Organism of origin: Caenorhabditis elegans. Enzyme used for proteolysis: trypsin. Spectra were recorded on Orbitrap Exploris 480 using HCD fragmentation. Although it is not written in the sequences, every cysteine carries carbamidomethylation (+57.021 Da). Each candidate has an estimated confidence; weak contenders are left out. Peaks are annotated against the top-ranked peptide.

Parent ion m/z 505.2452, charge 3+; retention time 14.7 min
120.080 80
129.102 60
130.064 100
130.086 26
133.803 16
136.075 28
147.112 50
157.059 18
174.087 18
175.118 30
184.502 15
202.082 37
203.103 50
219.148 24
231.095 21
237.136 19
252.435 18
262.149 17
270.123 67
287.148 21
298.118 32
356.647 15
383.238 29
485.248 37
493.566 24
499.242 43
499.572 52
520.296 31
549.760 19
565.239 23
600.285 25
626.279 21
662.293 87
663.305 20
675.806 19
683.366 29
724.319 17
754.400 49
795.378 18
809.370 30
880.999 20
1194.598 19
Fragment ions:
147.112 → y1
383.238 → y3
520.296 → y4
683.366 → y5
754.400 → y6
485.248 → y8^2+
549.760 → y9^2+
600.285 → y10^2+
129.102 → y1-H2O
130.086 → y1-NH3
298.118 → b2-NH3
675.806 → b11-NH3^2+
287.148 → a2
499.242 → parent-H2O^3+
499.572 → parent-NH3^3+
136.075 → Imm-Y
Putative peptide: QWTESQAYHHVK
How sure: confident, 99%
Mods: none
Calculated monoisotopic mass: 1512.7110 Da
Precursor error: +1.8 ppm
Intensity explained: 40%
Backbone bonds with an ion: 8 of 11
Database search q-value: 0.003
Protein's organism: Caenorhabditis elegans
Order not shown by the fragments: Q1-W2, S5-Q6, H10-V11